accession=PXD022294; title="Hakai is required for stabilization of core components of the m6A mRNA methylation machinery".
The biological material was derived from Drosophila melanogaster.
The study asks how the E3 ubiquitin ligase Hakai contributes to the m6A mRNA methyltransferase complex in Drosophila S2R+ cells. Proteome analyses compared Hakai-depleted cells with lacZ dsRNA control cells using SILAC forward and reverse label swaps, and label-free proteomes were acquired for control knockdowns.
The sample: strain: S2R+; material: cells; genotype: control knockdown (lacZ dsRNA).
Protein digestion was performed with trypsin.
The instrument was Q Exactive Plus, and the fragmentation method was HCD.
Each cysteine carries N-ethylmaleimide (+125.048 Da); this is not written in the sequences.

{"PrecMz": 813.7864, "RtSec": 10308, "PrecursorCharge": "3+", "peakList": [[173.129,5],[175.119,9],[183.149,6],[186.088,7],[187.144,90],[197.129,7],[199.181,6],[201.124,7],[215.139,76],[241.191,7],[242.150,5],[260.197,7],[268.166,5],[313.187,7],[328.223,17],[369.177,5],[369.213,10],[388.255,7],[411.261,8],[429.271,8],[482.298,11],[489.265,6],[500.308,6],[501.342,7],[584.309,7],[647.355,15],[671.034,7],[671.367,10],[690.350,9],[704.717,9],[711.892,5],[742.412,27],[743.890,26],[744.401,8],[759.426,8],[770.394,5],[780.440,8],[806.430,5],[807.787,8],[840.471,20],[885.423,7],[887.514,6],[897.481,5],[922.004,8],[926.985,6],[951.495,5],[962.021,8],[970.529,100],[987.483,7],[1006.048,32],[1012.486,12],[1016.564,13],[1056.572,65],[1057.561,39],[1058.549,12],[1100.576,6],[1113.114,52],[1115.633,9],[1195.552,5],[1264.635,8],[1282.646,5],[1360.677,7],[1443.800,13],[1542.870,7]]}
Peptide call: TLLTAPYHVTNLVEKEEIQLK
How sure: 99%
Next best: none
Calculated monoisotopic mass: 2438.3421 Da; Precursor error: -1.9 ppm; Intensity explained: 69%; Bonds covered: 15 of 20; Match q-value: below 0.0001; Protein match: RE14391p (Sec63, Q9VS57); Location: 656-676; Protein's organism: Drosophila melanogaster; Measured neutral mass: 2438.337 Da
Annotation: 970.529 -> y16++, 187.144 -> a2, 215.139 -> b2, 1056.572 -> y18++, 1113.114 -> y19++, 1006.048 -> y17++, 742.412 -> b7-H2O, 840.471 -> y14++, 328.223 -> b3, 1016.564 -> y8, 1443.800 -> y12, 482.298 -> b5-H2O, 704.717 -> y18+++, 1115.633 -> y9, 759.426 -> y6, 807.787 -> precursor-H2O+++, 411.261 -> b4-H2O, 962.021 -> y16-NH3++, 922.004 -> y15++, 429.271 -> b4, 501.342 -> y4, 260.197 -> y2, 1542.870 -> y13, 197.129 -> b2-H2O, 201.124 -> int. VT, 388.255 -> y3, 887.514 -> y7, 500.308 -> b5, 242.150 -> int. IQ, 897.481 -> b8, 173.129 -> int. VT-CO